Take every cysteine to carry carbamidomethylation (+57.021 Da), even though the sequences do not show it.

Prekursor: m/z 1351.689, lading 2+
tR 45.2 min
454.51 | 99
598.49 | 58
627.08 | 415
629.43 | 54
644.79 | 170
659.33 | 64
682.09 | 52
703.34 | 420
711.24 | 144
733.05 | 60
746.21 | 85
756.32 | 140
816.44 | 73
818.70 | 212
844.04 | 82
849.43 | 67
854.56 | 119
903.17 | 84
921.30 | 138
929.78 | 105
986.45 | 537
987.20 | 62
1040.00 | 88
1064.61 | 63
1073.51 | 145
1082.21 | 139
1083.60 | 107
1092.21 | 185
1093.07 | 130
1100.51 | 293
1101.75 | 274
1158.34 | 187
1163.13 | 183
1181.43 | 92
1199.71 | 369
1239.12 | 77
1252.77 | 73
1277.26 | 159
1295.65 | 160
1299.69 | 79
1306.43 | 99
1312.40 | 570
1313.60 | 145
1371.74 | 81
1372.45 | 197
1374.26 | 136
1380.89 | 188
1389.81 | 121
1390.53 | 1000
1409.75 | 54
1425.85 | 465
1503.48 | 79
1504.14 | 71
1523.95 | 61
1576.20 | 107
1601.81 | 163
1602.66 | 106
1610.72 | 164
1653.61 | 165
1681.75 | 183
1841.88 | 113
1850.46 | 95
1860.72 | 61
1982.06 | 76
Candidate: (-17.03)-QLYGTVSECAANILVNPADAEVKTR (prob. 99%)
PTMs: cyclisation to pyroglutamate on the N-terminus | Formula: C116H188N32O40S | Calculated monoisotopic mass: 2701.3381 Da | Cleavages seen: 10 of 24 | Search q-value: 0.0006 | Observed mass: 2701.363 Da
What each peak is:
454.51 | 99 = ?
598.49 | 58 = ?
627.08 | 415 = b(6)-H2O
629.43 | 54 = ?
644.79 | 170 = ?
659.33 | 64 = ?
682.09 | 52 = ?
703.34 | 420 = y(6)
711.24 | 144 = ?
733.05 | 60 = ?
746.21 | 85 = ?
756.32 | 140 = ?
816.44 | 73 = ?
818.70 | 212 = ?
844.04 | 82 = ?
849.43 | 67 = ?
854.56 | 119 = ?
903.17 | 84 = ?
921.30 | 138 = y(17)^2
929.78 | 105 = ?
986.45 | 537 = y(9)
987.20 | 62 = ?
1040.00 | 88 = ?
1064.61 | 63 = a(10)
1073.51 | 145 = ?
1082.21 | 139 = ?
1083.60 | 107 = ?
1092.21 | 185 = b(10)
1093.07 | 130 = b(10) isotope
1100.51 | 293 = y(10)
1101.75 | 274 = ?
1158.34 | 187 = y(22)^2
1163.13 | 183 = ?
1181.43 | 92 = y(11)-H2O
1199.71 | 369 = y(11)
1239.12 | 77 = ?
1252.77 | 73 = ?
1277.26 | 159 = b(12)
1295.65 | 160 = y(12)-NH3
1299.69 | 79 = ?
1306.43 | 99 = ?
1312.40 | 570 = y(12)
1313.60 | 145 = y(12) isotope
1371.74 | 81 = ?
1372.45 | 197 = b(13)-H2O
1374.26 | 136 = ?
1380.89 | 188 = ?
1389.81 | 121 = ?
1390.53 | 1000 = b(13)
1409.75 | 54 = ?
1425.85 | 465 = y(13)
1503.48 | 79 = b(14)
1504.14 | 71 = ?
1523.95 | 61 = ?
1576.20 | 107 = ?
1601.81 | 163 = ?
1602.66 | 106 = ?
1610.72 | 164 = y(15)
1653.61 | 165 = ?
1681.75 | 183 = y(16)
1841.88 | 113 = y(17)
1850.46 | 95 = ?
1860.72 | 61 = ?
1982.06 | 76 = b(19)-H2O

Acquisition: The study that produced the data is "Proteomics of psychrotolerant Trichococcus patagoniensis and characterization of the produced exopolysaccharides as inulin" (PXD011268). Sample origin: Trichococcus patagoniensis. Experimental condition: strain: DSM 18806T; material: cells; treatment: growth at 0 °C; extract: French press lysate, in-gel tryptic digest; fraction: gel slice d. The protein sample was treated with trypsin for digestion. Fragmentation by CID; spectra measured on LTQ Orbitrap. Fragment masses are of low resolution, good to about 0.5 m/z.